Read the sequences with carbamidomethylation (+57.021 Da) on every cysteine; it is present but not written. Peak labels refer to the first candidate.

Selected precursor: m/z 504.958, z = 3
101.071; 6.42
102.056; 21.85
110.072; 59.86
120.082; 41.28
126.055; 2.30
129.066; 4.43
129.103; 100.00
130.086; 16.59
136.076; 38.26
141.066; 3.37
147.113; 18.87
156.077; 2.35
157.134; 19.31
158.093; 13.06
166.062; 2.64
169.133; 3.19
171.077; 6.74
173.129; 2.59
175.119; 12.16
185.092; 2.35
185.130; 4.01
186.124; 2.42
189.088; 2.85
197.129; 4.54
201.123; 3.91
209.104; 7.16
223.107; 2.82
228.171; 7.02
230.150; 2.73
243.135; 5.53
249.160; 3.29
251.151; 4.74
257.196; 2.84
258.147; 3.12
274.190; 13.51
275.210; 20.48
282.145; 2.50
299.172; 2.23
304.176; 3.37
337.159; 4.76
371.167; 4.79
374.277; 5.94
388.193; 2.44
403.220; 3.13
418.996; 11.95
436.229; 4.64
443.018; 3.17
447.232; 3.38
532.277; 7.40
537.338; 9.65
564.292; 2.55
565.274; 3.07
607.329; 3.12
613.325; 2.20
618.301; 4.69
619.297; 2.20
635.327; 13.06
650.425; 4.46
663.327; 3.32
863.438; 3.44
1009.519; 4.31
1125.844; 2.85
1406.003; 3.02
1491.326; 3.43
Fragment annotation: 147.113 y1+; 275.210 y2+; 374.277 y3+; 537.338 y4+; 650.425 y5+; 299.172 b3+; 436.229 b4+; 564.292 b6+; 635.327 b7+; 863.438 b9+; 129.103 y1-H2O+; 130.086 y1-NH3+; 257.196 y2-H2O+; 282.145 b3-NH3+; 618.301 b7-NH3+; 158.093 a2+; 607.329 a7+; 337.159 internal HAGA; 102.056 imm E; 110.072 imm H; 136.076 imm Y
Likeliest peptide: NALHAGAVELYVKK (prob. 99%)
Theoretical neutral mass: 1511.8460 Da
Share of listed intensity explained: 59%
Bond coverage: 9 of 13
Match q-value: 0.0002
Protein: Fe-S cluster assembly protein SufB (sufB, A0A0B7GT40)
Location: 267-280
Order not shown by the fragments: N1-L3, A5-G6, V8-E9

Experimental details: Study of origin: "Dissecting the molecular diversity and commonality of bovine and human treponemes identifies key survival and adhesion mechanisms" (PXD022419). Sample details: material: cell pellet. Protein digestion was performed with trypsin. For these measurements the instrument was Q Exactive.